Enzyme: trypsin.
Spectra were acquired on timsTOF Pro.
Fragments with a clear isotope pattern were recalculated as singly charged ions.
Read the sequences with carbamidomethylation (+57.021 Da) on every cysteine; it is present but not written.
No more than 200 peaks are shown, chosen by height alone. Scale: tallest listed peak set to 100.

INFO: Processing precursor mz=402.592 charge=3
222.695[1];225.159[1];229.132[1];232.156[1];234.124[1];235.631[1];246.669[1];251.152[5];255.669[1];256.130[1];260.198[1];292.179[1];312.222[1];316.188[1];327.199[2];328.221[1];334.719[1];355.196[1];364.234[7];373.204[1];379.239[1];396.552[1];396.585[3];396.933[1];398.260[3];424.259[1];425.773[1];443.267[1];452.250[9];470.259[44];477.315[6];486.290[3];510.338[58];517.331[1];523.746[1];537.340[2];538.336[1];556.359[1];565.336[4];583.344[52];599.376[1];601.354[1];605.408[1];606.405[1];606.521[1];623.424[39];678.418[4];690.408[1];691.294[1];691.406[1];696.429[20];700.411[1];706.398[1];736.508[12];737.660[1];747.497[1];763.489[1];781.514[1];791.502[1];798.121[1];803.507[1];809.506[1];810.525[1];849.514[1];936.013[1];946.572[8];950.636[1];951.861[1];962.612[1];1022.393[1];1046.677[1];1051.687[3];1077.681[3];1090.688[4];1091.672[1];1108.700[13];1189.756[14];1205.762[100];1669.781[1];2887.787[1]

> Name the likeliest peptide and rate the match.
PGTK(+86.04)IIIHLK
Assignment confidence: 90%

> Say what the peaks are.
235.631 b4++, 251.152 int(IH), 256.130 b3+, 260.198 y2+, 292.179 b5++, 316.188 int(TK(+86.04)), 328.221 int(K(+86.04)I), 364.234 int(IIH), 396.585 prec-H2O+++, 452.250 b4-H2O+, 470.259 b4+, 477.315 int(IIIH), 486.290 int(GTK(+86.04)I), 510.338 y4+, 565.336 b5-H2O+, 583.344 b5+, 606.405 y5-NH3+, 623.424 y5+, 678.418 b6-H2O+, 696.429 b6+, 736.508 y6+, 781.514 a7+, 791.502 b7-H2O+, 809.506 b7+, 946.572 b8+, 950.636 y7+, 1051.687 y8+, 1090.688 y9-H2O+, 1091.672 y9-NH3+, 1108.700 y9+, 1205.762 prec+

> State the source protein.
Heat shock protein 75 kDa, mitochondrial (Trap1, Q9CQN1), residues 251 to 260.

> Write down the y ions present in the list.
y2, y4, y5, y6, y7, y8 and y9.

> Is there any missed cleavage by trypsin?
No.